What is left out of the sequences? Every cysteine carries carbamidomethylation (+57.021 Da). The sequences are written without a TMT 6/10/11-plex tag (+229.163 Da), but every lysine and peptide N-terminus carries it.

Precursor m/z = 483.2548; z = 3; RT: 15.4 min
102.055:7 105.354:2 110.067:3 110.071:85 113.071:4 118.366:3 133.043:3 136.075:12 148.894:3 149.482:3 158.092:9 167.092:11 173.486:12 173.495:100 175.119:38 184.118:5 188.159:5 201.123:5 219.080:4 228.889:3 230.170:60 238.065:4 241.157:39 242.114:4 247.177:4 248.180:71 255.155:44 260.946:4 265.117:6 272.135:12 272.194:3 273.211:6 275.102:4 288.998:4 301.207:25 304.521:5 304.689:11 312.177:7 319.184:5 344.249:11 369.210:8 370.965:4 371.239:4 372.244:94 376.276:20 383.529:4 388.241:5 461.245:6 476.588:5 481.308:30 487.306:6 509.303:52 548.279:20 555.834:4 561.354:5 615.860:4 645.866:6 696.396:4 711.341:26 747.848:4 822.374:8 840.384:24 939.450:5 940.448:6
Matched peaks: {"y1 +R": 175.119, "y4 +TAN": 461.245, "y5 +S": 548.279, "y6 +Y": 711.341, "y7 +E": 840.384, "y8 +V": 939.450, "b1 +A": 301.207, "b2 +A": 372.244, "b3 +H": 509.303, "b3^2": 255.155, "b4^2 +V": 304.689, "b5^2 +E": 369.210, "y1-NH3": 158.092, "y2-NH3": 272.135, "y7-H2O": 822.374, "a1": 273.211, "a2": 344.249, "a3": 481.308, "Imm-E": 102.055, "Imm-H": 110.071, "Imm-Y": 136.075, "tag ion": 230.170, "y8 isotope": 940.448}
Peptide candidates:
* AAHVEYSTANR, probability 99%
Modified residues: only the fixed ones
Share of listed intensity explained: 60%
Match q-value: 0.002
Order not shown by the fragments: T8-N10

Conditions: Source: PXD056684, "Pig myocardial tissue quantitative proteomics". The sample derives from Sus scrofa domesticus. Sample conditions: strain: Large White; material: myocardial tissue. Digestion was done with trypsin. The fragmentation method was HCD, and the measurements were made on Orbitrap Fusion.